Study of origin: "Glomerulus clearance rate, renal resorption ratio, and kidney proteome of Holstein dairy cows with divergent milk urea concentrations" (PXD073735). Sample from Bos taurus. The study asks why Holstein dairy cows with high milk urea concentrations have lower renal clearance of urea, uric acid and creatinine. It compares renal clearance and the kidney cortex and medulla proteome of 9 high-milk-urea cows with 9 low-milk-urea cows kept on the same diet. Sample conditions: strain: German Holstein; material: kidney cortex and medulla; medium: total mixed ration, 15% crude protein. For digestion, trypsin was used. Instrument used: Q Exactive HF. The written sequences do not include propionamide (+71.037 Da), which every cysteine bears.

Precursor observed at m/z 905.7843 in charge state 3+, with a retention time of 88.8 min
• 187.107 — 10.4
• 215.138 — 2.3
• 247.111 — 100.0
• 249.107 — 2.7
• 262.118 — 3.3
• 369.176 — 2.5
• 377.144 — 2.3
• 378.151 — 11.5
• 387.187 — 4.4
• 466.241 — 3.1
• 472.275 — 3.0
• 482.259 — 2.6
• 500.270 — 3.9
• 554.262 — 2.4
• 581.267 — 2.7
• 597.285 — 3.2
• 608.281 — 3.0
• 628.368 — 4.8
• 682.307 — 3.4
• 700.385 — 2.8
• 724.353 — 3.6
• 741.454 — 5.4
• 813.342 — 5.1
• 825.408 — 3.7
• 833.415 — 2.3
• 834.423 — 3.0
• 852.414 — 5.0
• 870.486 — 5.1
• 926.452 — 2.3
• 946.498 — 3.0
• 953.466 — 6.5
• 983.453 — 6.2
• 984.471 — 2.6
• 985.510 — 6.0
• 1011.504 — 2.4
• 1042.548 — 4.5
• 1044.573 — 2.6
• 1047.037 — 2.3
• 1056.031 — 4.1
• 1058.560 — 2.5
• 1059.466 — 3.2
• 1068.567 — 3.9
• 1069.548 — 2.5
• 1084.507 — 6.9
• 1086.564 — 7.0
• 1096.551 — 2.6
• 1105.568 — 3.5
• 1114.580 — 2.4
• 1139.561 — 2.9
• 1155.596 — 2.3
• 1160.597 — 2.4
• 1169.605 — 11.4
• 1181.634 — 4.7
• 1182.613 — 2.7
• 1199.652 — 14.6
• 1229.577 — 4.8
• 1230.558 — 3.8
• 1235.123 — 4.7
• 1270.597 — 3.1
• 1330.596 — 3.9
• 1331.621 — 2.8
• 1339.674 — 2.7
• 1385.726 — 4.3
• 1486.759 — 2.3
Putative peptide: LGSELKLEDTLWTGLTDTHVQMPM, probability 99%
Modifications: none | Monoisotopic mass: 2714.3295 Da | Precursor error: +0.6 ppm | Share of listed intensity explained: 67% | Backbone bonds with an ion: 15 of 23 | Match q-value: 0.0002 | From protein: 3-ketoacyl-CoA thiolase, mitochondrial (ACAA2, Q3T0R7) | Specificity: one end was not made by the enzyme
Ion assignments:
247.111  y2 +PM
378.151  y3 +M
1059.466  y9
1229.577  y11 +GL
1330.596  y12 +T
387.187  b4
500.270  b5 +L
628.368  b6 +K
741.454  b7 +L
870.486  b8 +E
985.510  b9 +D
1086.564  b10 +T
1199.652  b11 +L
1385.726  b12 +W
1486.759  b13 +T
1056.031  b19^2
1105.568  b20^2 +V
1169.605  b21^2 +Q
1235.123  b22^2 +M
369.176  b4-18
482.259  b5-18
1068.567  b10-18
1069.548  b10-17
1181.634  b11-18
1182.613  b11-17
1047.037  b19-18^2
1096.551  b20-18^2
1160.597  b21-18^2
472.275  a5
215.138  int. TL
466.241  int. THVQ